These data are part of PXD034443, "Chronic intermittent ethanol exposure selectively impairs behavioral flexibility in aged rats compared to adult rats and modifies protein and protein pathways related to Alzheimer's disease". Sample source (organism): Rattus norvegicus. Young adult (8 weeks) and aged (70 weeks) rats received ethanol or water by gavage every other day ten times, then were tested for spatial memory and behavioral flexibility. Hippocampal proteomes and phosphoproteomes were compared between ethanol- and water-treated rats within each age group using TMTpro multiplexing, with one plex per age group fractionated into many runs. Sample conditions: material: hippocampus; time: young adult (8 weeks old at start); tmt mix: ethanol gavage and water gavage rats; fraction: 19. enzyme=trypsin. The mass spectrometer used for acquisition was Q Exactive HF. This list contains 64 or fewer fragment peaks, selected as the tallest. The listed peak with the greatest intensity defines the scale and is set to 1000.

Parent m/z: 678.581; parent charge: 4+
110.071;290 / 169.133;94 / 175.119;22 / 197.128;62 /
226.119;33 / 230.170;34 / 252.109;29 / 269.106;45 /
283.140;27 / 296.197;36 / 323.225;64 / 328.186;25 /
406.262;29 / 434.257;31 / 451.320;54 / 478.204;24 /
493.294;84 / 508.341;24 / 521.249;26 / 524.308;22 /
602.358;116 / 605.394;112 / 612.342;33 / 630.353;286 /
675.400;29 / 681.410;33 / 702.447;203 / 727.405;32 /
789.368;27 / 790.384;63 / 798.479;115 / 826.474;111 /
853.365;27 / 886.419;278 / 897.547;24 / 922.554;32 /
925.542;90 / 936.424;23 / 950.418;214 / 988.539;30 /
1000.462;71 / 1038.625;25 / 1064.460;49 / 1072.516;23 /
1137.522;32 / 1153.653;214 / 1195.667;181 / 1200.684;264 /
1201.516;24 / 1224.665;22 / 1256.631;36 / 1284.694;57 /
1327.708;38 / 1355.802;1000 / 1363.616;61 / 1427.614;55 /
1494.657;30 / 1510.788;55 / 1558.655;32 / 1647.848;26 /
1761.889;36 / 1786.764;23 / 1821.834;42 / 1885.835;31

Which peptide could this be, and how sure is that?
[+304.2071]-TSHPVVIDMPEHNPGQM[+15.9949]GGTMR (95%)

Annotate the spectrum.
110.071 -> immonium H; 630.353 -> b3+; 886.419 -> y9-CH4SO+; 950.418 -> y9+; 1153.653 -> b8+; 602.358 -> a3+; 798.479 -> a5+; 826.474 -> b5+; 925.542 -> b6+; 493.294 -> b2+; 1000.462 -> y10-CH4SO+; 1363.616 -> y13-CH4SO+; 1284.694 -> b9+; 1510.788 -> b11+; 1427.614 -> y13+; 1064.460 -> y10+; 1821.834 -> y17-CH4SO+; 1761.889 -> b13+; 296.197 -> int PVV; 612.342 -> b3-H2O+; 1137.522 -> y11-CH4SO+; 727.405 -> b4+; 1558.655 -> y14+; 1885.835 -> y17+; 1494.657 -> y14-CH4SO+; 406.262 -> b1+; 789.368 -> y8-CH4SO+; 283.140 -> int PGQ; 853.365 -> y8+; 521.249 -> y5+; 1647.848 -> b12+; 1038.625 -> b7+; 328.186 -> int VID; 897.547 -> a6+; 1201.516 -> y11+; 478.204 -> int PEHN; 1786.764 -> y16+; 175.119 -> y1+; 524.308 -> int PVVID

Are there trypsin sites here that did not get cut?
Zero.

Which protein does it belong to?
CTP synthase (Ctps1, A0ABK0L143), residues 440 to 461.

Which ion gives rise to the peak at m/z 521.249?
m/z 521.249 = y5+; the last 5 residues (GGTMR), charge 1+.